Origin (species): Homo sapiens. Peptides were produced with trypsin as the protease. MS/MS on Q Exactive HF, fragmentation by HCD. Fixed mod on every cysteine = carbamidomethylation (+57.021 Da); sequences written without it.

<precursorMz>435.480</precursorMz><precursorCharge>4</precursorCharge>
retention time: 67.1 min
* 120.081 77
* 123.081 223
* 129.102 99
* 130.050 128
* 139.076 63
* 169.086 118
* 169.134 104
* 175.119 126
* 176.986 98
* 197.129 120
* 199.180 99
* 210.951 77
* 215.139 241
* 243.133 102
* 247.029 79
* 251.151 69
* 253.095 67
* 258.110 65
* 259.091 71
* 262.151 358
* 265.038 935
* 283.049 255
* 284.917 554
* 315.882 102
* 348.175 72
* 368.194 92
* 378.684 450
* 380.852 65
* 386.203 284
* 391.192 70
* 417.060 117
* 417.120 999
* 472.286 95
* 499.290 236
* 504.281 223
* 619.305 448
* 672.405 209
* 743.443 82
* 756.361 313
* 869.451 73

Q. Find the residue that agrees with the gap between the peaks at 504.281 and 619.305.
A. That is a gap of 115.024, so it matches aspartate (D) (residue mass 115.027).

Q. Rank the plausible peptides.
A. KQELEEILHDLESR (99%)

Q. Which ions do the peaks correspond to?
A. 175.12 (y1), 262.15 (y2), 368.19 (b3-H2O), 378.68 (y6(2+)), 386.20 (b3), 391.19 (y3), 499.29 (b4), 504.28 (y4), 619.31 (y5), 756.36 (y6), 869.45 (y7)

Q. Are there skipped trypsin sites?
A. 1 (after K1).